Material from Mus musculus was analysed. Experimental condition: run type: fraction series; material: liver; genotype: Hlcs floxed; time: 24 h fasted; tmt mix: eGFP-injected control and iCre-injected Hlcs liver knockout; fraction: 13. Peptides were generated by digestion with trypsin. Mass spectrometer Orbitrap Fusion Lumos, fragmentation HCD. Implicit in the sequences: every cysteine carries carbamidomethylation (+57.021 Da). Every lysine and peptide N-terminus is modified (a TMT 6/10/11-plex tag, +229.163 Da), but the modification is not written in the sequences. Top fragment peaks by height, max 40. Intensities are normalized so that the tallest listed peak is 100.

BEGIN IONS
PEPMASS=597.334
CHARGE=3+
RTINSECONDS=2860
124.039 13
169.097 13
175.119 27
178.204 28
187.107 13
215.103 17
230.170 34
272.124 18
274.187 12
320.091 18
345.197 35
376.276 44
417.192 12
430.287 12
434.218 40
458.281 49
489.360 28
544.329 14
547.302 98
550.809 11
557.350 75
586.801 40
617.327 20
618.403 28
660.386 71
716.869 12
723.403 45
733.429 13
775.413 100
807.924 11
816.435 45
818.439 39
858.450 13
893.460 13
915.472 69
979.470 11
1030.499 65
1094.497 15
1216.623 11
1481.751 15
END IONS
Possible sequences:
* DLVPSRCDELK (confidence 99%)
Modified residues: only the fixed ones | Calculated monoisotopic mass: 1788.9810 Da | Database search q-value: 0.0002 | Organism: Mus musculus | Precursor neutral mass: 1788.980 Da
Identified fragments:
ion	m/z
y1+	376.276
y2+	489.360
y3+	618.403
y4+	733.429
y5+	893.460
y8++	617.327
y10++	723.403
b1+	345.197
b2+	458.281
b3+	557.350
b8++	586.801
y8-NH3+	1216.623
a2+	430.287
whole tag	230.170